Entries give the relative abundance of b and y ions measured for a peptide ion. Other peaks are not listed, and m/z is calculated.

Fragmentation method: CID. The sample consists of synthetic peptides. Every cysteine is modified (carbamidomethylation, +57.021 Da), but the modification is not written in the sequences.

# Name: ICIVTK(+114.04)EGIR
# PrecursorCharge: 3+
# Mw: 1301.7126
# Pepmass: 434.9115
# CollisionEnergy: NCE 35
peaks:
173.116 2% y(3)^2 / 175.119 9% y(1) / 274.122 39% b(2) / 288.203 8% y(2) / 345.224 58% y(3) /
358.706 62% y(5)^2 / 387.206 27% b(3) / 409.230 66% y(6)^2 / 415.234 22% b(6)^2 / 458.764 31% y(7)^2 /
474.267 65% y(4) / 479.755 10% b(7)^2 / 486.274 28% b(4) / 508.266 5% b(8)^2 / 515.306 100% y(8)^2 /
564.808 3% b(9)^2 / 587.322 21% b(5) / 595.322 80% y(9)^2 / 716.405 6% y(5) / 817.453 10% y(6) /
916.521 3% y(7)

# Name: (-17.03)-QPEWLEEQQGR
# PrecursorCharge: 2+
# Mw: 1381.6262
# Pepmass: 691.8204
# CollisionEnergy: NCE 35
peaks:
232.140 14% y(2) / 338.135 8% b(3) / 360.199 23% y(3) / 488.258 38% y(4) / 523.257 16% y(8)^2 /
524.214 75% b(4) / 587.778 12% y(9)^2 / 617.300 71% y(5) / 636.304 4% y(10)^2 / 637.298 90% b(5) /
746.343 100% y(6) / 766.341 56% b(6) / 859.427 57% y(7) / 895.383 31% b(7) / 1023.442 9% b(8) /
1045.506 9% y(8) / 1151.500 19% b(9) / 1208.522 5% b(10)

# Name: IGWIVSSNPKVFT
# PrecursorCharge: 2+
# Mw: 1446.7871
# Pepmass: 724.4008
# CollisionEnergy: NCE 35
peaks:
267.134 16% y(2) / 357.192 28% b(3) / 366.202 3% y(3) / 440.232 2% y(8)^2 / 470.276 16% b(4) /
494.297 5% y(4) / 541.803 15% b(10)^2 / 546.308 1% y(10)^2 / 569.345 33% b(5) / 591.350 73% y(5) /
639.348 17% y(11)^2 / 656.377 23% b(6) / 664.872 100% b(12)^2 / 667.859 11% y(12)^2 / 705.393 22% y(6) /
743.409 5% b(7) / 792.425 27% y(7) / 857.452 15% b(8) / 879.457 72% y(8) / 954.504 3% b(9) /
978.525 51% y(9) / 1082.599 18% b(10) / 1091.609 13% y(10) / 1181.668 63% b(11) / 1328.736 8% b(12) /
1334.710 2% y(12)

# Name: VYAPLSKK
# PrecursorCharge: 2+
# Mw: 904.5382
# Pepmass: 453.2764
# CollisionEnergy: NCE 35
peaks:
147.113 2% y(1) / 263.139 49% b(2) / 286.692 3% y(5)^2 / 322.211 7% y(6)^2 / 334.176 15% b(3) /
362.240 2% y(3) / 403.742 15% y(7)^2 / 431.229 3% b(4) / 475.324 2% y(4) / 572.377 56% y(5) /
643.414 100% y(6) / 759.440 2% b(7) / 806.477 10% y(7)

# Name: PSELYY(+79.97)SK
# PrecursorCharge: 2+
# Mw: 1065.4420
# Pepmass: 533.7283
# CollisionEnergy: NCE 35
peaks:
185.092 17% b(2) / 234.145 9% y(2) / 314.135 30% b(3) / 377.165 1% y(5)^2 / 427.219 34% b(4) /
477.174 49% y(3) / 485.202 2% y(7)^2 / 590.282 16% b(5) / 640.238 100% y(4) / 753.322 69% y(5) /
833.312 14% b(6) / 882.365 43% y(6) / 920.344 5% b(7) / 969.396 59% y(7)

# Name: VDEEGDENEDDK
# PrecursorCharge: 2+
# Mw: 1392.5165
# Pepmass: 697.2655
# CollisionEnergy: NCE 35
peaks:
215.103 7% b(2) / 262.140 8% y(2) / 344.145 10% b(3) / 377.167 11% y(3) / 473.188 19% b(4) /
506.209 10% y(4) / 530.209 3% b(5) / 590.218 29% y(10)^2 / 620.252 25% y(5) / 645.236 9% b(6) /
647.731 8% y(11)^2 / 749.295 21% y(6) / 774.279 8% b(7) / 864.322 20% y(7) / 888.322 5% b(8) /
921.343 100% y(8) / 1017.364 9% b(9) / 1050.386 39% y(9) / 1132.391 13% b(10) / 1179.428 23% y(10) /
1247.418 8% b(11) / 1294.455 8% y(11)

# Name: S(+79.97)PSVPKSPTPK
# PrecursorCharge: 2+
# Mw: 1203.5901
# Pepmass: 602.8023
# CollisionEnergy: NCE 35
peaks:
244.166 14% y(2) / 265.058 3% b(2) / 345.213 4% y(3) / 352.090 1% b(3) / 377.727 18% y(7)^2 /
427.261 7% y(8)^2 / 442.266 7% y(4) / 451.159 2% b(4) / 470.777 100% y(9)^2 / 481.223 2% b(9)^2 /
519.303 66% y(10)^2 / 529.298 5% y(5) / 754.446 52% y(7) / 763.339 11% b(7) / 853.514 9% y(8) /
860.391 8% b(8) / 961.439 5% b(9) / 1058.492 1% b(10)

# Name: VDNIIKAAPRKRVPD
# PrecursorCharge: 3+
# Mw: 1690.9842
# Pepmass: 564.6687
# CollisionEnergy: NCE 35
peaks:
215.103 4% b(2) / 231.098 1% y(2) / 329.146 14% b(3) / 330.166 3% y(3) / 434.262 4% y(7)^2 /
442.230 8% b(4) / 461.771 1% b(9)^2 / 469.780 14% y(8)^2 / 505.299 39% y(9)^2 / 539.822 4% b(10)^2 /
555.314 3% b(5) / 569.346 5% y(10)^2 / 614.362 3% y(5) / 625.888 100% y(11)^2 / 682.430 24% y(12)^2 /
683.409 28% b(6) / 731.454 8% b(13)^2 / 739.452 69% y(13)^2 / 754.446 3% b(7) / 779.981 3% b(14)^2 /
796.965 41% y(14)^2